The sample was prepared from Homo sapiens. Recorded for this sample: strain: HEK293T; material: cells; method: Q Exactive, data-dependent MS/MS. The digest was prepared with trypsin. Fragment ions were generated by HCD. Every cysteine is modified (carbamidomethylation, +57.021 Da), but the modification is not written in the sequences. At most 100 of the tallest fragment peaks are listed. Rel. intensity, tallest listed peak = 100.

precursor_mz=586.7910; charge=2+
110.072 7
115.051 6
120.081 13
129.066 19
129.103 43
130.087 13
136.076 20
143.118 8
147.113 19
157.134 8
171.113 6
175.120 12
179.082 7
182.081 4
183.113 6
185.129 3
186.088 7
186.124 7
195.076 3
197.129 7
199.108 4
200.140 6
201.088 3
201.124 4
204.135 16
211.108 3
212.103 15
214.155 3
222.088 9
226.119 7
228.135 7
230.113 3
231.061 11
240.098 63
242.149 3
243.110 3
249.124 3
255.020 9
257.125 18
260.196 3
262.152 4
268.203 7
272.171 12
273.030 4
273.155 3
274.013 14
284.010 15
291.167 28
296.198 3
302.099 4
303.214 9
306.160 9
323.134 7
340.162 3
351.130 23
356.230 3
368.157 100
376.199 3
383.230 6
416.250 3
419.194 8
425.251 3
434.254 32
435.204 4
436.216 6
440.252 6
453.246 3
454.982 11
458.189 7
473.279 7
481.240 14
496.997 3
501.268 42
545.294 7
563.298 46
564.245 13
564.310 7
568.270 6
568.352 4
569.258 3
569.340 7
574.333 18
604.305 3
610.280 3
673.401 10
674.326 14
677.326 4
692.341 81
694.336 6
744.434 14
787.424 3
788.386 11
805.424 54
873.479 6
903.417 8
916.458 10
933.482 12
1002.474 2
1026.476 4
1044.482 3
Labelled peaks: 129.103 y(1)-H2O; 130.087 y(1)-NH3; 147.113 y(1); 212.103 a(2); 214.155 int(QL-CO); 222.088 b(2)-H2O; 240.098 b(2); 242.149 int(QL); 257.125 int(QQ); 303.214 y(2); 340.162 a(3); 351.130 b(3)-NH3; 368.157 b(3); 434.254 y(3); 453.246 a(4); 481.240 b(4); 563.298 y(4); 610.280 b(5); 674.326 y(5)-H2O; 692.341 y(5); 805.424 y(6); 916.458 y(7)-NH3; 933.482 y(7); 1026.476 b(8)
Best hit: (pyro)-QQQLEEMRK (secure)
Precursor mass error: +1.6 ppm; Protein match: Afadin (AFDN, P55196); Protein positions: 1613-1621; Order taken from the database: Q1-Q2